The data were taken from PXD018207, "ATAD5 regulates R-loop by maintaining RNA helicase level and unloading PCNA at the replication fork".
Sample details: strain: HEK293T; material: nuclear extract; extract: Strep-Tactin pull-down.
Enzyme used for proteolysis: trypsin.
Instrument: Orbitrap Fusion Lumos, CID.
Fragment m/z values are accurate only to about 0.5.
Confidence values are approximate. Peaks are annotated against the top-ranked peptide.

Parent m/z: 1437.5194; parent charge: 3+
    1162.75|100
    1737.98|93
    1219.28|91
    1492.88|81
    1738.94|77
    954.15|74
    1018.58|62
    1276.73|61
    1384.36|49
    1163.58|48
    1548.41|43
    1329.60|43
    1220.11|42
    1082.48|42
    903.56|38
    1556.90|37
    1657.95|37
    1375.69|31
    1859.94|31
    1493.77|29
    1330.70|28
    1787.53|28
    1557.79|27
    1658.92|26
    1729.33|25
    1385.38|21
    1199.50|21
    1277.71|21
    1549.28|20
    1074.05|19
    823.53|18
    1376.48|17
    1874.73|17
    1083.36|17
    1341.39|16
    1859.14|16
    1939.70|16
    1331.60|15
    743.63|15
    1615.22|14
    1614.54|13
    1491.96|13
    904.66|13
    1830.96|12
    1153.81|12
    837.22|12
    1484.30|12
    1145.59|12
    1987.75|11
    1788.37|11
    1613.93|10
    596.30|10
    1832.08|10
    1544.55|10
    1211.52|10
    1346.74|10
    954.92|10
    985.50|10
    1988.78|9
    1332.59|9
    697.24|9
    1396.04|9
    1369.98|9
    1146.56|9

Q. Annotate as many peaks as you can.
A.
1162.75,y(17)++
1737.98,y(27)++
1219.28,y(18)++
1492.88,y(23)++
954.15,y(14)++
1018.58,y(15)++
1276.73,y(19)++
1384.36,y(21)++ or b(13)+
1329.60,y(10)+
1082.48,y(16)++
903.56,y(13)++
1556.90,y(24)++
1657.95,y(26)++
1375.69,y(33)+++
1330.70,y(10)+ 13C
1787.53,y(28)++ or y(13)-H2O+
1199.50,b(11)+
823.53,y(12)++
1874.73,b(17)+
1859.14,y(30)++
743.63,y(11)++
1491.96,b(25)++
1830.96,y(29)++
837.22,b(8)+
1145.59,y(8)+
1987.75,b(18)+
1613.93,y(25)++
596.30,y(4)+
1544.55,b(14)+
1346.74,y(32)+++
985.50,y(7)+ or b(18)-H2O++
697.24,y(5)+
1146.56,y(8)+ 13C

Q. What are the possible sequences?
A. VSSC(cam)C(cam)GSVC(cam)SDQGC(cam)SQDLC(cam)QETC(cam)C(cam)RPSC(cam)C(cam)QTTC(cam)C(cam)R 99%

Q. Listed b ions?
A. b8, b11, b14, b17, b18 and b25.